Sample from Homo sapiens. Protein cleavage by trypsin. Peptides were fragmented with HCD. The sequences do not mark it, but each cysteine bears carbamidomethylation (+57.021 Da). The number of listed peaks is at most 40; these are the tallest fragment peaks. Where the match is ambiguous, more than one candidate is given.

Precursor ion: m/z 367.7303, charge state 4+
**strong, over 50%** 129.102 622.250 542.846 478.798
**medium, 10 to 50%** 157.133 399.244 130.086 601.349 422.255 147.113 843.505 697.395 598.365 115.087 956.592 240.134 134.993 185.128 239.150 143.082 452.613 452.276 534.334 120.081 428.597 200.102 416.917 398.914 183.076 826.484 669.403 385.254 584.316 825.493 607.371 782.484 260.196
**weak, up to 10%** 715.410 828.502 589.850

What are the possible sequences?
LAAQKLAERLNIK
Reliability: very high

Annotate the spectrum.
129.102 → y1-H2O
542.846 → y9++
478.798 → y8++
157.133 → a2
130.086 → y1-NH3
422.255 → y7++
147.113 → y1
843.505 → y7
598.365 → y10-NH3++
115.087 → internal AA-CO
956.592 → y8
185.128 → b2
143.082 → internal AA
452.613 → y12+++ isotope
452.276 → y12+++
534.334 → y9-NH3++
428.597 → y11+++
200.102 → internal AQ
826.484 → y7-NH3
669.403 → y12-NH3++
260.196 → y2

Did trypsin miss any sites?
Yes, 2; the enzyme did not cut after K5 and R9.

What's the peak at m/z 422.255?
It is y7++ at m/z 422.255: the last 7 residues (AERLNIK), charge 2+.